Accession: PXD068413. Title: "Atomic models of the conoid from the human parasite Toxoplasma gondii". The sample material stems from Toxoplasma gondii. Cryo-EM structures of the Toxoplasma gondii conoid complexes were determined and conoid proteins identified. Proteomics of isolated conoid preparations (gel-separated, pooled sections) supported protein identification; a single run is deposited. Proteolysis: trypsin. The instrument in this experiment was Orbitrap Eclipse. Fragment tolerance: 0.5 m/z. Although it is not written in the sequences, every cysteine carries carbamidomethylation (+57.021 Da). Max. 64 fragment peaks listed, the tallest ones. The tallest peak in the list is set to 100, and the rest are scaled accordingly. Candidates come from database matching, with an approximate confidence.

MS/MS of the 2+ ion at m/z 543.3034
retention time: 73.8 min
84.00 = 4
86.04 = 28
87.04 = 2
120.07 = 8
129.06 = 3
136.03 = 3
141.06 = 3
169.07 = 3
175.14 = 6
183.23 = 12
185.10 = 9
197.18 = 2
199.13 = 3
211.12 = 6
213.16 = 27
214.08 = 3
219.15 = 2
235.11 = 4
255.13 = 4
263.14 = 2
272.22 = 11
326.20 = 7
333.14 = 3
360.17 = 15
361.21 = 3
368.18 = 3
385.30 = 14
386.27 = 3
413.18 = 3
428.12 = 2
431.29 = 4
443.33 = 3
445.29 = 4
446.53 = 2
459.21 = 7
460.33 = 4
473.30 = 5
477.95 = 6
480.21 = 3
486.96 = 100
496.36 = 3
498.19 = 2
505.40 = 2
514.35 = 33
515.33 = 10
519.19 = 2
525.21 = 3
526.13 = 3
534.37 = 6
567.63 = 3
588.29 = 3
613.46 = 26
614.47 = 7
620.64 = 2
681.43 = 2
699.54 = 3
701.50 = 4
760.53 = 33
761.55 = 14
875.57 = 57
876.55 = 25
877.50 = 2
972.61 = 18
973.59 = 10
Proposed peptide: LPDFVELPR
Chance of being right: 0.99
Other candidates: none close
Mods: none
Chemical formula: C51H80N12O14
Precursor error: +0.5 ppm
Share of listed intensity explained: 70%
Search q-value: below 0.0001
Protein match: Uncharacterized protein (TGME49_289990, S8G8D8)
Residues: 517-525
Order taken from the database: none
Fragment matches: 120.07: imm(F); 175.14: y(1); 183.23: a(2); 211.12: b(2); 255.13: y(2)-17; 272.22: y(2); 326.20: b(3); 368.18: y(3)-17; 385.30: y(3); 386.27: y(3)+i; 445.29: a(4); 473.30: b(4); 486.96: y(8)(2+); 496.36: y(4)-18; 514.35: y(4); 515.33: y(4)+i; 534.37: parent-18(2+); 613.46: y(5); 614.47: y(5)+i; 701.50: b(6); 760.53: y(6); 761.55: y(6)+i; 875.57: y(7); 876.55: y(7)+i; 972.61: y(8); 973.59: y(8)+i